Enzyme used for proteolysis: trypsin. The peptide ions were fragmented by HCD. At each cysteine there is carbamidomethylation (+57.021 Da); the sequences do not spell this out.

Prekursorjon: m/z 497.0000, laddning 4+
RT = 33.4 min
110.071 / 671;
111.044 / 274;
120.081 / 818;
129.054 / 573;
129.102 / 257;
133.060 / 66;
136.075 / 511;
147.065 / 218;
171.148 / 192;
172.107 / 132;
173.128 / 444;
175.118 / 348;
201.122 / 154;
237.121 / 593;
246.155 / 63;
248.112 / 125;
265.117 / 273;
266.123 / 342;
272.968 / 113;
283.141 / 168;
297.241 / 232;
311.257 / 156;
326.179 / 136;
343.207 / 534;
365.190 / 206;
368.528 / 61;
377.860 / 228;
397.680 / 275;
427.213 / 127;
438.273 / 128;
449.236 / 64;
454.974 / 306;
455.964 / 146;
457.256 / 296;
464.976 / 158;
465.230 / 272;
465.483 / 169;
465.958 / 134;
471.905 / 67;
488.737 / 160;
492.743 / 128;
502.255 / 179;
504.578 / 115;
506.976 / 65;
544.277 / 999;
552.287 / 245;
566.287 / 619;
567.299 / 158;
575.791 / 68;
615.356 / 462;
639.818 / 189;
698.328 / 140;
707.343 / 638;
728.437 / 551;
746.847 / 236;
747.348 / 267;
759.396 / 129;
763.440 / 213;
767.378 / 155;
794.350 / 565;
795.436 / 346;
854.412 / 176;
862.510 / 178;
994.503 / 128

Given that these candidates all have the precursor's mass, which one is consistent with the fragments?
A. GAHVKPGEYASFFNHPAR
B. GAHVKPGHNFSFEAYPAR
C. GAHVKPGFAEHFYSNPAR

Selected: C, GAHVKPGFAEHFYSNPAR. Ion matches (b and y): 8 for A, 9 for B and 15 for C.

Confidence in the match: secure, 99%
Peak assignments:
m/z 110.071: imm. H
m/z 120.081: imm. F
m/z 136.075: imm. Y
m/z 172.107: y3++
m/z 175.118: y1
m/z 246.155: y2
m/z 248.112: b3-H2O
m/z 266.123: b3
m/z 326.179: y3-NH3
m/z 343.207: y3
m/z 365.190: b4
m/z 377.860: b11+++
m/z 492.743: precursor-NH3++++
m/z 544.277: y5
m/z 566.287: b11++
m/z 639.818: b12++
m/z 698.328: y12++
m/z 707.343: y6
m/z 746.847: y13++
m/z 747.348: y13++ isotope
m/z 854.412: y7
m/z 994.503: b10